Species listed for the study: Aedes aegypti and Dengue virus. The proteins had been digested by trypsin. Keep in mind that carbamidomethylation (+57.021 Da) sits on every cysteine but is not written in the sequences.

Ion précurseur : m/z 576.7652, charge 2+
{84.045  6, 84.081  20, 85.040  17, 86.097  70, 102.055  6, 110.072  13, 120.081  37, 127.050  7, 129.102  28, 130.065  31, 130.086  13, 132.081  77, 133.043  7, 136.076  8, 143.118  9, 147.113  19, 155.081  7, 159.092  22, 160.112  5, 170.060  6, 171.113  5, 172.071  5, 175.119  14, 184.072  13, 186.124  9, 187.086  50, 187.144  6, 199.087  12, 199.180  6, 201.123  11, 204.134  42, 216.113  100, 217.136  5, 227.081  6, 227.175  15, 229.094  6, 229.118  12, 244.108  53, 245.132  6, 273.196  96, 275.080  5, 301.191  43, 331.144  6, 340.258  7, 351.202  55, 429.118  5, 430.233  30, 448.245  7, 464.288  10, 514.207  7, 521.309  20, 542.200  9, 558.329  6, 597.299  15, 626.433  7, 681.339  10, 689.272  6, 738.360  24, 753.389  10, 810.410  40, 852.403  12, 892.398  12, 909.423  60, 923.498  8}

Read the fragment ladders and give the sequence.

Precursor m/z 576.7652, charge 2+, neutral mass 1151.516 Da.

Take water plus a proton (19.018) as the start and read the y series from the C-terminus:
y1 147.113: +128.095 = K
y2 204.134: +57.021 = G
y3 351.202: +147.068 = F
y4 464.288: +113.086 = L/I
y5 521.309: +57.021 = G
y6 681.339: +160.030 = C(+57.02)
y7 738.360: +57.021 = G
y8 852.403: +114.043 = N
y9 909.423: +57.020 = G
Difference between MH+ and the last y ion: 243.10 = maybe D + Q, or E + N, or G + W; order not shown

Combined: <243.10>GNGCGLFGK. These steps give only the mass of each gap. L stands for leucine or isoleucine, which have the same mass.

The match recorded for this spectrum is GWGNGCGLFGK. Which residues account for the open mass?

GW weighs 243.101, for the gap of 243.10.
Calculated mass 1151.518 Da; observed 1151.516 Da.

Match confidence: 99%
Fragment ions: 147.11: y1, 204.13: y2, 351.20: y3, 464.29: y4, 521.31: y5, 681.34: y6, 738.36: y7, 852.40: y8, 909.42: y9, 244.11: b2, 129.10: y1-H2O, 130.09: y1-NH3, 186.12: y2-H2O, 892.40: y9-NH3, 216.11: a2, 143.12: int. GL-CO, 171.11: int. GL, 172.07: int. GN, 229.09: int. GNG, 275.08: int. GCG, 331.14: int. CGL, 84.08: imm(K-NH3), 86.10: imm(L/I), 120.08: imm(F), 133.04: imm(C(cam)), 159.09: imm(W)